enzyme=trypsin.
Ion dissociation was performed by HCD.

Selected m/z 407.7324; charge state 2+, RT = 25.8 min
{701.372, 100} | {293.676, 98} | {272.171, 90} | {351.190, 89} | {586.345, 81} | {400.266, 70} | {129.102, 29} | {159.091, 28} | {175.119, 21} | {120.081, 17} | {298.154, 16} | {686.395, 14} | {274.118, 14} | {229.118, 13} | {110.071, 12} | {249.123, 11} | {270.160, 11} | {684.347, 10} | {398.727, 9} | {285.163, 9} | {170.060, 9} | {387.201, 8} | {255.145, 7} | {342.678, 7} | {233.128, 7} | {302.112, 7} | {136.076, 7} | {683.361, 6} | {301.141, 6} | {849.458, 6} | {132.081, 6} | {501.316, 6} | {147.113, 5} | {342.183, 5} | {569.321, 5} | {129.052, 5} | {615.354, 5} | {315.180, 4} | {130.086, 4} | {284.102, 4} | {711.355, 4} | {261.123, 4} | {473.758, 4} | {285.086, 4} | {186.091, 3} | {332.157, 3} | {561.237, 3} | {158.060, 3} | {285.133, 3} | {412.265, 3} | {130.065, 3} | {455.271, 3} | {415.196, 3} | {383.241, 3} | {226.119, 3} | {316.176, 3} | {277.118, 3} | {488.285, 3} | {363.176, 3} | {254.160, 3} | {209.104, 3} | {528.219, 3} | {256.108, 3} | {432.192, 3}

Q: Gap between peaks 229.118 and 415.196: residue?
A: The distance between the peaks is 186.078, which fits the residue mass of tryptophan (W), 186.079.

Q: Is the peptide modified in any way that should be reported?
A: Yes, it carries deamidation on N2.

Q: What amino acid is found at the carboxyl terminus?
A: R (arginine).

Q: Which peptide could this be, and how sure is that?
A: LN(deam)WKPR
Reliability: near certain, 99%
Competing matches: none

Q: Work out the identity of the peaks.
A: immonium W 159.091; y1 175.119; b2 229.118; y2-H2O 254.160; y2-NH3 255.145; y2 272.171; internal-N(deam)W-CO 274.118; y4-NH3++ 285.163; y4++ 293.676; internal-N(deam)W 302.112; internal-WK 315.180; y5-NH3++ 342.678; y5++ 351.190; y3-NH3 383.241; a3 387.201; p-H2O++ 398.727; y3 400.266; b3 415.196; y4-NH3 569.321; y4 586.345; y5-NH3 684.347; y5 701.372

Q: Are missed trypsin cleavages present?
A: Zero missed sites.